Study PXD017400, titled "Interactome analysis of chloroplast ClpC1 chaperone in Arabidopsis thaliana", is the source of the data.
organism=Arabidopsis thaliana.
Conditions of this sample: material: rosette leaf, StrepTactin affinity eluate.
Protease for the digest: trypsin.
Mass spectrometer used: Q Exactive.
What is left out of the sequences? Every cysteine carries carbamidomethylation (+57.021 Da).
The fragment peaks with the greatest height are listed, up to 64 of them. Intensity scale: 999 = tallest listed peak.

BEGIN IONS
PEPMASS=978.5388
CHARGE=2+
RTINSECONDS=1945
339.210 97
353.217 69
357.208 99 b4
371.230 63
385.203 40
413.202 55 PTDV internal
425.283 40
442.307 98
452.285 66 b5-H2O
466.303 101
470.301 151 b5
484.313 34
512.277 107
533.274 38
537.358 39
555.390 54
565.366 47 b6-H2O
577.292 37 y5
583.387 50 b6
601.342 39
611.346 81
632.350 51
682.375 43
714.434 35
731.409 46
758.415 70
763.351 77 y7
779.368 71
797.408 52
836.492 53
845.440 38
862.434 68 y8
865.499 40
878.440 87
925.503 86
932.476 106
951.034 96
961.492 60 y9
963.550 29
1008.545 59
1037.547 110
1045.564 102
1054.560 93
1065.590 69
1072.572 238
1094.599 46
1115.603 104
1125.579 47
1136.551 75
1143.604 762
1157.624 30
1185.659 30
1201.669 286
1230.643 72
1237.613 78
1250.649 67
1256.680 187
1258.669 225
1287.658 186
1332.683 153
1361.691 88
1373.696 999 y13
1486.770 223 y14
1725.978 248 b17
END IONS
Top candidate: GVSLLLPTDVVVADKFAPD
Conf.: 90%
Precursor mass error: +0.8 ppm; Bond coverage: 8 of 18; Neutral mass: 1955.063 Da